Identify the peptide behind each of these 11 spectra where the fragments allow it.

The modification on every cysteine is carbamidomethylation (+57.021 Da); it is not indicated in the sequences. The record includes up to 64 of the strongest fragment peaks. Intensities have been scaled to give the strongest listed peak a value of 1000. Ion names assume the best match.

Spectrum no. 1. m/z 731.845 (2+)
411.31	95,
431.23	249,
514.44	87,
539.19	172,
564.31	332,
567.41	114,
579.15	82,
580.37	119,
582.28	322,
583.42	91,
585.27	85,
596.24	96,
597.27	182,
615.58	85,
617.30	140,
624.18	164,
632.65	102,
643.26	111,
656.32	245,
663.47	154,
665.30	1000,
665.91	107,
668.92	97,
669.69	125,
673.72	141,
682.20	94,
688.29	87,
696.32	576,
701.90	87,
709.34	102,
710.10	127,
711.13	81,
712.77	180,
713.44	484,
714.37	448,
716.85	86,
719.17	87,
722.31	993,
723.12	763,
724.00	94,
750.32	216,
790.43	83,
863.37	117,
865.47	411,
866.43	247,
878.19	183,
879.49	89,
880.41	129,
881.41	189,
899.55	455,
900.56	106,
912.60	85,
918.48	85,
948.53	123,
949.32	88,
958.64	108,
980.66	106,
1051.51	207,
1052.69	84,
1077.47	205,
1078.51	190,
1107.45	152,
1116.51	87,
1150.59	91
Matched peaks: 564.31: y5, 663.47: y6 +V, 750.32: y7 +S, 1107.45: y11, 514.44: b5, 585.27: b6 +A, 713.44: b7 +Q, 899.55: b9 +SV, 1116.51: b11 +GC, 567.41: b6-H2O, 900.56: b9+i
Suggested sequence: EILGTAQSVGCNVD 99%
Modifications: only the fixed ones
Formula: C59H99N17O24S
Organism: Mus musculus
Residues whose order the peaks leave open: E1-L3, G4-T5, G10-C11, N12-D14

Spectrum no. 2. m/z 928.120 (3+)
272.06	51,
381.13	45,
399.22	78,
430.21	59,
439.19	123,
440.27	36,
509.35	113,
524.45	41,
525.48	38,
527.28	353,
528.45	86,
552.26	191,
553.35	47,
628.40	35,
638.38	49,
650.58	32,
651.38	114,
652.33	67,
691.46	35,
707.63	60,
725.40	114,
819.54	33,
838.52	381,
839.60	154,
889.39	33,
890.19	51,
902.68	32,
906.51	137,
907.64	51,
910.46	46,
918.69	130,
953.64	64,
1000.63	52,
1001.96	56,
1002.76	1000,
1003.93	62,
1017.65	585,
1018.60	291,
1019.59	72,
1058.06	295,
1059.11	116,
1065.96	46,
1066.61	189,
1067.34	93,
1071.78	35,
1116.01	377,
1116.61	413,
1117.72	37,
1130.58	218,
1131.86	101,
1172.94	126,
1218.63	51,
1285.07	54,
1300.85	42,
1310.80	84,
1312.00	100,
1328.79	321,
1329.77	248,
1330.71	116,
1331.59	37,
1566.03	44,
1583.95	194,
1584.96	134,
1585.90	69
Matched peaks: nothing assigned
Suggested sequence: unassigned

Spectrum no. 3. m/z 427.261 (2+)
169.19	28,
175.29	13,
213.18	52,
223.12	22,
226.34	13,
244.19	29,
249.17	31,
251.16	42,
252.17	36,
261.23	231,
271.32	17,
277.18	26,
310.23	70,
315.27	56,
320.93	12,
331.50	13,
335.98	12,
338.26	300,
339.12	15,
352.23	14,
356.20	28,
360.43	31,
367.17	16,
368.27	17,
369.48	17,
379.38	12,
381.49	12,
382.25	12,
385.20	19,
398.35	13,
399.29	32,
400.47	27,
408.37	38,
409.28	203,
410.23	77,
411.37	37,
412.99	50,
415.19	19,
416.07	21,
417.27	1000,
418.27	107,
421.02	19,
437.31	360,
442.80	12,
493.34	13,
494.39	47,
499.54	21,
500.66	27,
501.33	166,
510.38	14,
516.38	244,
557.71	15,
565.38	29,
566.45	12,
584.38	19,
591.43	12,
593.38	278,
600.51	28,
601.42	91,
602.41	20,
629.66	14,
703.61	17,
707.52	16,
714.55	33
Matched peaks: 261.23: y2 +NK, 417.27: y4 +GV, 516.38: y5 +V, 315.27: y6^2 +I, 338.26: b3 +[Ammonia-loss]-QLI, 437.31: b4 +V, 494.39: b5 +G, 593.38: b6 +V, 244.19: y2-NH3, 399.29: y4-H2O, 310.23: a3, 409.28: a4, 565.38: a6
Suggested sequence: [Ammonia-loss]-QLIVGVNK 99%
Modifications: ammonia loss on the N-terminus
Formula: C39H68N10O11
Residues whose order the peaks leave open: Q1-L2, N7-K8

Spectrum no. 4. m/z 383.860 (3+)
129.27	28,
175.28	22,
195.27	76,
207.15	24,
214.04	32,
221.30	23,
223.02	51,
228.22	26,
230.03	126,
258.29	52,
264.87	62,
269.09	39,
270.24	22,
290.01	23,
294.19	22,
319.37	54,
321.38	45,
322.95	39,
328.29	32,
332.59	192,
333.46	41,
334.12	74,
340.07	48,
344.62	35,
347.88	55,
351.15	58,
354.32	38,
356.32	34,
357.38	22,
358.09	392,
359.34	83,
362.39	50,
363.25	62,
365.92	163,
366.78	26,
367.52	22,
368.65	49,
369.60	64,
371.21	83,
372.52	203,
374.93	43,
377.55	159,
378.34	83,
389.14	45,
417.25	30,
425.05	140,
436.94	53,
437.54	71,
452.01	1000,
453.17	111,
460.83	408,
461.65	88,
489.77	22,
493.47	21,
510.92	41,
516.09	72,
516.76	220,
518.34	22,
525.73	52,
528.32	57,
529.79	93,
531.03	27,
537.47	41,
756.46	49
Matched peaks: 460.83: y8^2, 452.01: y8-H2O^2, 371.21: y3-H2O or b3-H2O, 377.55: p-H2O^3
Suggested sequence: VECATQALEK selected as M+1 85%
Modifications: only the fixed ones
Formula: C47H81N13O18S
Organism: Mus musculus
Residues whose order the peaks leave open: V1-E2, C3-K10

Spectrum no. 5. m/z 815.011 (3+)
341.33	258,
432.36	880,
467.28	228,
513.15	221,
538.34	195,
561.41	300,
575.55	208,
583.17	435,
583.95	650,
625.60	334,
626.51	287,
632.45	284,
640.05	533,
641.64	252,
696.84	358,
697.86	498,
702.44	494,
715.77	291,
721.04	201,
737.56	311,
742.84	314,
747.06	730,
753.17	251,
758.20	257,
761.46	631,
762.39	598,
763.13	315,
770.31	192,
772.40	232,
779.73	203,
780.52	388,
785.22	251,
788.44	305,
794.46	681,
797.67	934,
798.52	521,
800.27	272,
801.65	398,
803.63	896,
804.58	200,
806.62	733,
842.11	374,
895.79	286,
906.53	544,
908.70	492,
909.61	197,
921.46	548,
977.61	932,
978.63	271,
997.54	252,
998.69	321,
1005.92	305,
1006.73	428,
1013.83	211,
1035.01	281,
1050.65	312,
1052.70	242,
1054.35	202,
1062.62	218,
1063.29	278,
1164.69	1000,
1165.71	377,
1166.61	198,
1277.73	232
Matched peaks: 432.36: y3 +PCR, 561.41: y4 +E, 632.45: y5 +A, 761.46: y6 +E, 921.46: y7 +C, 1050.65: y8 +E, 1164.69: y9 +N, 1277.73: y10 +I, 977.61: y15^2, 1062.62: y17^2 +GI, 747.06: y18^3 +N, 640.05: b11^2, 1005.92: b17^2, 1165.71: y9+i
Suggested sequence: GFNGIHCQHNINECEAEPCR selected as M+1 98%
Modifications: only the fixed ones
Formula: C98H148N34O34S3
Organism: Mus musculus
Residues whose order the peaks leave open: G1-F2, G4-I5, H6-N10, P18-R20

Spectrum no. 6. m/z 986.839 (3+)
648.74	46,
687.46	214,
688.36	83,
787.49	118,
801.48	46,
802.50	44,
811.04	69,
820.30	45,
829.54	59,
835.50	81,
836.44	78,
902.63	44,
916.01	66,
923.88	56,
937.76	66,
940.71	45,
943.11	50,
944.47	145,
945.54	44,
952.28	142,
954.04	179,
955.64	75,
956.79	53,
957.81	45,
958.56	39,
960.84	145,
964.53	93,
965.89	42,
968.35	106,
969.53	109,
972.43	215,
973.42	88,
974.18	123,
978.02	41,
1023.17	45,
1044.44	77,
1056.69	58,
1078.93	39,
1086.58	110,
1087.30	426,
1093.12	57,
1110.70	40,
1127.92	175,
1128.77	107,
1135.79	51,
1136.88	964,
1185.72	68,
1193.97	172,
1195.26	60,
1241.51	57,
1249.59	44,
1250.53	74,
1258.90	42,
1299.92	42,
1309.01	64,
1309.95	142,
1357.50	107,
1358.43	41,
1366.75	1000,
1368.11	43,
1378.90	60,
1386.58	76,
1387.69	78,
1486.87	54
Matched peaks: nothing assigned
Suggested sequence: not identified

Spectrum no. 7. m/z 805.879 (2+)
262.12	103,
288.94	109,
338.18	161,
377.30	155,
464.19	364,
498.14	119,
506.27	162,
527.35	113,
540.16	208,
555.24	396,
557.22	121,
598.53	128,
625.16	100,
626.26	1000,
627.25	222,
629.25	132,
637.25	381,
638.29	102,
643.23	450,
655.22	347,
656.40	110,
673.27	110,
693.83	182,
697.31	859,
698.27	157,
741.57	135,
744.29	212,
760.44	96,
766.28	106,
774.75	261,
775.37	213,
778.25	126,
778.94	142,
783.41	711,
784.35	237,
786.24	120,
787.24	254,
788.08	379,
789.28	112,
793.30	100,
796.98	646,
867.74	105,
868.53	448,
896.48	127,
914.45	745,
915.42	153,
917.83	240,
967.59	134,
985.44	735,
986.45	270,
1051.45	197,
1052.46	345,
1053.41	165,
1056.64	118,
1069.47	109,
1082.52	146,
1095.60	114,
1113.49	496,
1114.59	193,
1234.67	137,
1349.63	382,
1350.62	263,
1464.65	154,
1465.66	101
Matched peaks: 262.12: y2 +DK, 506.27: y4 +ED, 643.23: y5 +H, 744.29: y6 +T, 914.45: y8 +IG, 985.44: y9 +A, 1113.49: y11 +GA, 557.22: y11^2, 637.25: y12^2 +C, 693.83: y13^2 +L, 338.18: b3 +[Ammonia-loss]-QLL, 498.14: b4 +C, 555.24: b5 +G, 626.26: b6 +A, 697.31: b7 +A, 1234.67: b12, 1349.63: b13 +D, 1464.65: b14 +D, 793.30: b8-NH3, 796.98: p-H2O^2, 627.25: b6+i, 698.27: b7+i, 915.42: y8+i, 986.45: y9+i, 1114.59: y11+i, 1350.62: b13+i, 1465.66: b14+i
Suggested sequence: [Ammonia-loss]-QLLCGAAIGTHEDDK 99%
Modifications: ammonia loss on the N-terminus
Formula: C67H107N19O25S
Organism: Mus musculus
Residues whose order the peaks leave open: Q1-L2, I8-G9

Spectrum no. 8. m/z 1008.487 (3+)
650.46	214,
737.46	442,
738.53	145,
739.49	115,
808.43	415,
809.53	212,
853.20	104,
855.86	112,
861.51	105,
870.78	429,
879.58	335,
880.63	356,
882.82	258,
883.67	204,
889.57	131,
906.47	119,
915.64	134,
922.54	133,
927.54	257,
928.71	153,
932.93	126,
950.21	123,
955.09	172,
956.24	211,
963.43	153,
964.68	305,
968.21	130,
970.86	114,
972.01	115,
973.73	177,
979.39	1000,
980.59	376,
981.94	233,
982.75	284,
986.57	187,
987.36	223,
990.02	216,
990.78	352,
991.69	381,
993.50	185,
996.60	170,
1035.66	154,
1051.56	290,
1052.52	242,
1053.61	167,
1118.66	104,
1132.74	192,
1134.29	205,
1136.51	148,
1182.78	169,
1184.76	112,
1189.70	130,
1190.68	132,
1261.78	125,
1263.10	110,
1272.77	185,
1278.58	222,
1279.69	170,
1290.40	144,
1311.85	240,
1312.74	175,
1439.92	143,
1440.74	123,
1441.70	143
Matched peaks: nothing assigned
Suggested sequence: unassigned

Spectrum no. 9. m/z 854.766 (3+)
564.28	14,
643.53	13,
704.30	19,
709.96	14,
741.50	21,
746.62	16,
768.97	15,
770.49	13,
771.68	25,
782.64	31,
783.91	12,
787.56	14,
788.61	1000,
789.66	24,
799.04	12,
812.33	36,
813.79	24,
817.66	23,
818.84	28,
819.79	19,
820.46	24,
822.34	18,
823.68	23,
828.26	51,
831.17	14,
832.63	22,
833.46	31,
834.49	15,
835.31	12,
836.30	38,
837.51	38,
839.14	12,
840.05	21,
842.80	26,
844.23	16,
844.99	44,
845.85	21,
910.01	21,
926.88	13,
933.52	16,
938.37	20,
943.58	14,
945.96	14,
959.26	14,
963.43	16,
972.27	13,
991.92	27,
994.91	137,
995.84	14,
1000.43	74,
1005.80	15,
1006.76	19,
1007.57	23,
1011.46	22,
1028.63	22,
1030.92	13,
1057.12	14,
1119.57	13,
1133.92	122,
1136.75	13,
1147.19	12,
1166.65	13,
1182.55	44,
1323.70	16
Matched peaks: nothing assigned
Suggested sequence: not identified

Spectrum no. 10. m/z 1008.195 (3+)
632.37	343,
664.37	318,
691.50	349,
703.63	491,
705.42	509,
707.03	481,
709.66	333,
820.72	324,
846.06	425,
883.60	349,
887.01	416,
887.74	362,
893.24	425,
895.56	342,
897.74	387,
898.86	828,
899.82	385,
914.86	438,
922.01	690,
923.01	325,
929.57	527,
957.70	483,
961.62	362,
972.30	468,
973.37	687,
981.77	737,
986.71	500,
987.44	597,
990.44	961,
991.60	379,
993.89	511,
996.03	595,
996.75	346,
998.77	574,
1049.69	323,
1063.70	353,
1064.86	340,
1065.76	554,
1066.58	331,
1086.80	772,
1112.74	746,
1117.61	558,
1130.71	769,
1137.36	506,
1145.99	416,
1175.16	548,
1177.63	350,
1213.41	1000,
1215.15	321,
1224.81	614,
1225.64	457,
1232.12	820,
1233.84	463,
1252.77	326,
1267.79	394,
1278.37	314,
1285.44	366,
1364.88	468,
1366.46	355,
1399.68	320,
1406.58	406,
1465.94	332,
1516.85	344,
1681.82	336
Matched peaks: nothing assigned
Suggested sequence: no reliable match

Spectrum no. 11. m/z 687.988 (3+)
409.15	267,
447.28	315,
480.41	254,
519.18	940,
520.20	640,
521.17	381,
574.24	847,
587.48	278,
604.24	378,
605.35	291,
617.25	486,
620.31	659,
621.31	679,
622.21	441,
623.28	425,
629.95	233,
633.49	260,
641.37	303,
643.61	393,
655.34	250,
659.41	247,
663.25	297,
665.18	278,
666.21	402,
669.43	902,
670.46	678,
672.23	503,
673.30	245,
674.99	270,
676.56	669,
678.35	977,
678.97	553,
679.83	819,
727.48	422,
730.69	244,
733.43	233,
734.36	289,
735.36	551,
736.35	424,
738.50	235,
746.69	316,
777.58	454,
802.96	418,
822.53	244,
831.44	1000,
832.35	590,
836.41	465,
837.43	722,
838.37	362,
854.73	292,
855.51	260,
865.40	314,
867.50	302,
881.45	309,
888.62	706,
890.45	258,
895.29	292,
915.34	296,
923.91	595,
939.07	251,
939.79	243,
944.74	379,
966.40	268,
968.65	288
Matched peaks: nothing assigned
Suggested sequence: not identified

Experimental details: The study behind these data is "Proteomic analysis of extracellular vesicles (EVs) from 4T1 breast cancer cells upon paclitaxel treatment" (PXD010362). The sample derives from Mus musculus. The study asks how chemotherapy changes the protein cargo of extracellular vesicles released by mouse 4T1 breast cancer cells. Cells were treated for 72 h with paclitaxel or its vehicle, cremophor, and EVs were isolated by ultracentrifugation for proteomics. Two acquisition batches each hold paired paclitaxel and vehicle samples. Instrument | LTQ Orbitrap Elite. Fragment tolerance: 0.5 m/z.